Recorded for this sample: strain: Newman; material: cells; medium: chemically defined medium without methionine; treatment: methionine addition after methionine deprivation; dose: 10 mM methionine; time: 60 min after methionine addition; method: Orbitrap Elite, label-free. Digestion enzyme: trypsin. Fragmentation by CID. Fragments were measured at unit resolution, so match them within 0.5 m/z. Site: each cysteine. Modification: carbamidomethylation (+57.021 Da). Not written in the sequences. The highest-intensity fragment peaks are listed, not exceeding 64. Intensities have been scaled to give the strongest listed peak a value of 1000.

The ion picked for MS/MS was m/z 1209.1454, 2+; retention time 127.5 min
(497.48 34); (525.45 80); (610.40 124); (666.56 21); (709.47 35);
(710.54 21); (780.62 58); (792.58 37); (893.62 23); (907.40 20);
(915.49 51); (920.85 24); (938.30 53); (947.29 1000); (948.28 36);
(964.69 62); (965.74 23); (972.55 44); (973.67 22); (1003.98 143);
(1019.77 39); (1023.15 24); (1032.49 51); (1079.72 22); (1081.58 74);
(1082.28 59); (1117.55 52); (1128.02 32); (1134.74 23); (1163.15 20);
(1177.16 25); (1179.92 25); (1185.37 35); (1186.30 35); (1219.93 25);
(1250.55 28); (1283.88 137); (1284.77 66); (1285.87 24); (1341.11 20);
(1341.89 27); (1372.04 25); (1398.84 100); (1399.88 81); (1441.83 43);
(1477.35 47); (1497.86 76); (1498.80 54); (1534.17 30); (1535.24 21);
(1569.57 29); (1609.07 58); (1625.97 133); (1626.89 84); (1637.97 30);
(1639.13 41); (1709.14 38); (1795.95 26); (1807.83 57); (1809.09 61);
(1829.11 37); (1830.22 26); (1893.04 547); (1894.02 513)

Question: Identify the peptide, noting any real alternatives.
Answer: AIAVGIPGIQVDGM[+15.9949]DALAVYQATK
Confidence: 0.99

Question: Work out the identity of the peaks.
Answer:
mz,ion
610.40,y5
709.47,y6
780.62,y7
893.62,y8
964.69,y9
1079.72,y10
1283.88,y12
1398.84,y13
1497.86,y14
1625.97,y15
1795.95,y17
1893.04,y18
947.29,y18++
1003.98,y19++
525.45,b6
792.58,b9
920.85,b10
1019.77,b11
1134.74,b12
1637.97,b17
1709.14,b18
497.48,a6
710.54,y6 M+1
965.74,y9 M+1
1284.77,y12 M+1
1399.88,y13 M+1
1498.80,y14 M+1
1626.89,y15 M+1
1894.02,y18 M+1

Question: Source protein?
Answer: Pyruvate dehydrogenase E1 component subunit alpha (pdhA, P60089), residues 225 to 248.

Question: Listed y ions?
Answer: y5, y6, y7, y8, y9, y10, y12, y13, y14, y15, y17, y18 and y19.